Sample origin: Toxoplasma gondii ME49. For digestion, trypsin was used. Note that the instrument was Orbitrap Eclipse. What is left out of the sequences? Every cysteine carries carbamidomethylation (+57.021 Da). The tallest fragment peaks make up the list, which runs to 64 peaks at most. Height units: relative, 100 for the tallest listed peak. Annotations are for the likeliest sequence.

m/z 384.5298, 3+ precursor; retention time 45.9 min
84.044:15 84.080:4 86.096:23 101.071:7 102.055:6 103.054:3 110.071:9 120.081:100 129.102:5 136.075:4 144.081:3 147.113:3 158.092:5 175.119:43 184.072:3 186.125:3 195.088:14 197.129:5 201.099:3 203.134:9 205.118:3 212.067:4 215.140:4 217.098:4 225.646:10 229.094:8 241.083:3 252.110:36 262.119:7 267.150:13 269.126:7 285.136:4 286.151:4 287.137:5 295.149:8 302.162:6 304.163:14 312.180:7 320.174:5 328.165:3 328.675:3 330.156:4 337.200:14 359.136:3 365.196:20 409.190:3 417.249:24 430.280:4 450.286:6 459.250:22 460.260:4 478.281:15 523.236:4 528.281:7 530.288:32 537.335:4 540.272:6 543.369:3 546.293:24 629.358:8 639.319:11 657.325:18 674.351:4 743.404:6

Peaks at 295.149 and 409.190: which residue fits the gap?
Measured gap 114.041 versus residue mass 114.043: a match to asparagine (N).

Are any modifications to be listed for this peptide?
None.

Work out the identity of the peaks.
175.119 (y1 +R), 312.180 (y2 +H), 459.250 (y3 +F), 530.288 (y4 +A), 629.358 (y5 +V), 743.404 (y6 +N), 295.149 (b2 +FF), 409.190 (b3 +N), 523.236 (b4 +N), 158.092 (y1-17), 267.150 (a2), 328.165 (internal-NNV), 110.071 (imm. H), 120.081 (imm. F)

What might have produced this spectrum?
FFNNVAFHR
Confidence in the match: confident, 99%